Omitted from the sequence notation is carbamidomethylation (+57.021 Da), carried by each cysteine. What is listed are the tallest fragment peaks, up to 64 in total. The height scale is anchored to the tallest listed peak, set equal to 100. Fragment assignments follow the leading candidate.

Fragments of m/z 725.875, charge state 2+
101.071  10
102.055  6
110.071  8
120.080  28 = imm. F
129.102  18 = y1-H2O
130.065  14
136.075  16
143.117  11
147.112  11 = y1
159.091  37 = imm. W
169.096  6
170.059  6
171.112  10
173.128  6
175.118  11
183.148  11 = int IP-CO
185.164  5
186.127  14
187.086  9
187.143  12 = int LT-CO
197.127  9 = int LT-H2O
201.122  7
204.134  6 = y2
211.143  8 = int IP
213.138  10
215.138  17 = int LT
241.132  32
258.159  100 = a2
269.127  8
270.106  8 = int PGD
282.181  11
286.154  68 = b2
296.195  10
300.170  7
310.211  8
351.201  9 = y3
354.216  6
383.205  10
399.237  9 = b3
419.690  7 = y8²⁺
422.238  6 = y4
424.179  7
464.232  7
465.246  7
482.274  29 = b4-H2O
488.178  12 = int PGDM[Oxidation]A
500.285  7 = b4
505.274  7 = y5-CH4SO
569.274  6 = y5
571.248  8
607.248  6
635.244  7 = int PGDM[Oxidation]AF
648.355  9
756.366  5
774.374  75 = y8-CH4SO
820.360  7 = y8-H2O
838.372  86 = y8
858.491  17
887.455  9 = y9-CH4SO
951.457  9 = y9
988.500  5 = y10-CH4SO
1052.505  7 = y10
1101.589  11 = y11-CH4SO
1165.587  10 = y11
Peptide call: WVLTIPGDM[Oxidation]AFGK
Probability: 99%
PTMs: oxidation on M9; Theoretical neutral mass: 1449.7326 Da; Matched intensity: 68%; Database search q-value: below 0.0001; Taxon: Phaeodactylum tricornutum; Order not fixed by the main ion series: W1-V2, P6-D8

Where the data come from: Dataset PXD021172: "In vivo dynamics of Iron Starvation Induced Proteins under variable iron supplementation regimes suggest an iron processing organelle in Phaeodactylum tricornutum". The origin of the sample is Phaeodactylum tricornutum. The sample: material: cells. The peptides come from proteins digested with trypsin. Mass spectrometer: Q Exactive Plus.